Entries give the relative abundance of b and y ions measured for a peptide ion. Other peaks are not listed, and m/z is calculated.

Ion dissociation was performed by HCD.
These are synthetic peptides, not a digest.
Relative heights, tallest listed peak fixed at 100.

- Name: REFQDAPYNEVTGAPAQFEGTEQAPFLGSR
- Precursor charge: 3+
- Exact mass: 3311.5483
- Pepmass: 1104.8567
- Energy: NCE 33
# m/z	relative abundance	ion
676.378	100	y6
747.342	92	b6
676.305	73	b5
1162.585	71	y11
625.775	68	b10++
1734.845	60	y16
1578.718	59	b14
1578.731	59	y29++
1250.544	57	b10
1291.628	49	y12
1438.696	49	y13
175.119	42	y1
747.415	39	y7
1004.516	36	y9
1349.612	31	b11
319.172	30	y3
1007.458	29	b8
1121.501	20	b9
1566.755	19	y14
875.473	19	y8
1507.681	14	b13
867.926	13	y16++
1450.660	11	b12
432.257	10	y4
//

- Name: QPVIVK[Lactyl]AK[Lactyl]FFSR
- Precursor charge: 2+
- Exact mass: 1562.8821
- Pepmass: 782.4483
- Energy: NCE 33
# m/z	relative abundance	ion
1027.557	100	y7
1126.625	83	y8
827.441	69	y6
1338.778	42	y10
1239.710	34	y9
756.404	21	y5
556.288	17	y4
175.119	16	y1
325.187	11	b3
226.119	9	b2
409.219	8	y3
262.151	7	y2
514.282	4	y7++
563.816	2	y8++
1389.778	2	b11
//

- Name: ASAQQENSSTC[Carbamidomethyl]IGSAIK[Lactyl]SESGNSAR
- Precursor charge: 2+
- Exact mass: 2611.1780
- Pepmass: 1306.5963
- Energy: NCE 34
# m/z	relative abundance	ion
1335.650	100	y13
1007.475	86	y9
807.359	72	y8
591.284	44	y6
1120.559	34	y10
1191.596	30	y11
720.327	28	y7
504.252	23	y5
1448.734	22	y14
175.119	19	y1
1278.628	16	y12
358.172	10	b4
333.188	9	y3
447.231	9	y4
159.076	8	b2
//

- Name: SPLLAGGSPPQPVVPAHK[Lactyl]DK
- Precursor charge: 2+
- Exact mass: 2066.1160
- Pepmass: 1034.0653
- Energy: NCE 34
# m/z	relative abundance	ion
767.405	100	y6
1384.758	66	y12
298.176	48	b3
1062.594	43	y9
692.883	30	y12++
411.260	25	b4
1287.706	20	y11
482.297	16	b5
185.092	15	b2
683.372	14	b8
1585.833	13	y15
866.473	12	y7
1656.870	9	y16
462.256	8	y3
539.319	7	b6
147.113	5	y1
//